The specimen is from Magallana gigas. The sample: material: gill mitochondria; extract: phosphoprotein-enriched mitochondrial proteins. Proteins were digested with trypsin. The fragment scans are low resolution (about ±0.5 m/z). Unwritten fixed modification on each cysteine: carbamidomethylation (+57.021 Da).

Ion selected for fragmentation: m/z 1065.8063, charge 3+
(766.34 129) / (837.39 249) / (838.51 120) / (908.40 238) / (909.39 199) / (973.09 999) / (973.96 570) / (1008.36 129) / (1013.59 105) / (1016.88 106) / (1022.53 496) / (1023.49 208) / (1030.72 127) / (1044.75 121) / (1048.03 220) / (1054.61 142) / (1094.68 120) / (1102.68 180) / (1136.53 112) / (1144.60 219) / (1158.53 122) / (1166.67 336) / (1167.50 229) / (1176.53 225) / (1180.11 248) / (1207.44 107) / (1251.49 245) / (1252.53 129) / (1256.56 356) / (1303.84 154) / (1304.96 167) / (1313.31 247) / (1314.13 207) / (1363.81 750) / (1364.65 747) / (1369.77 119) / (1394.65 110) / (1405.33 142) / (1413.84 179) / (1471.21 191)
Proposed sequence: GVVDVTNCFCVPHNESEDEVAADLEYAR
Estimated confidence: probable
Alternatives: none found
Modifications: only the fixed ones
Precursor mass error: +1.6 ppm
Explained intensity: 44%
Precursor neutral mass: 3194.397 Da
Order not fixed by the main ion series: G1-V5, N7-F9, V11-D18, E19-V20, D23-R28
Identified fragments: 766.34 -> y6; 837.39 -> y7; 838.51 -> y7 M+1; 908.40 -> y8 or b16 2+; 973.09 -> y17 2+ or b17 2+; 1022.53 -> y18 2+; 1030.72 -> b18 2+; 1102.68 -> y19 2+; 1136.53 -> y10; 1144.60 -> b20 2+; 1180.11 -> b21 2+; 1251.49 -> y11 or b11; 1313.31 -> y22 2+; 1363.81 -> y23 2+